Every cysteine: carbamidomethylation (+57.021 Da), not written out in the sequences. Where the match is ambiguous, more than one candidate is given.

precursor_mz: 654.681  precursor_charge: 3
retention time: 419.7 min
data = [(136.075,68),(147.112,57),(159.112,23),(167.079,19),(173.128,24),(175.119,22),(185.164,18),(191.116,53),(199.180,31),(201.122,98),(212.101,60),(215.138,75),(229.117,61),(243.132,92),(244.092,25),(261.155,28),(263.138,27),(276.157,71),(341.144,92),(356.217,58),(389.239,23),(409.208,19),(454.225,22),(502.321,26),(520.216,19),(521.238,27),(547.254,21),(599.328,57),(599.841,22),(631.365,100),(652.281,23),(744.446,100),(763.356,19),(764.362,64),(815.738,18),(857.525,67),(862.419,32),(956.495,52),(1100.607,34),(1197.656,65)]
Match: AFM(+15.99)TANLPNELIELLEK
Reliability: 99%
Also possible: nothing close
Modifications: oxidation on M3; Calculated mass: 1961.0180 Da; Bond coverage: 10 of 16; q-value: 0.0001; Protein match: Clathrin heavy chain (TRIADDRAFT_51044, B3SAN9); Residues: 996-1012; Neutral mass: 1961.021 Da
Fragment matches:
y(1)	147.112
a(2)	191.116
y(2)	276.157
PNE internal	341.144
ELI internal	356.217
y(3)	389.239
LPNE internal	454.225
y(4)	502.321
b(5)-H2O	520.216
y(10)++	599.328
y(5)	631.365
b(6)	652.281
y(6)	744.446
y(7)	857.525
b(8)	862.419
y(9)	1100.607
y(10)	1197.656

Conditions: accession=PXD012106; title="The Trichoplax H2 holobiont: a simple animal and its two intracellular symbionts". Sample: Trichoplax sp. H2. The sample: material: whole animals. The protease here was trypsin. Fragment spectra were generated by HCD and measured on Q Exactive.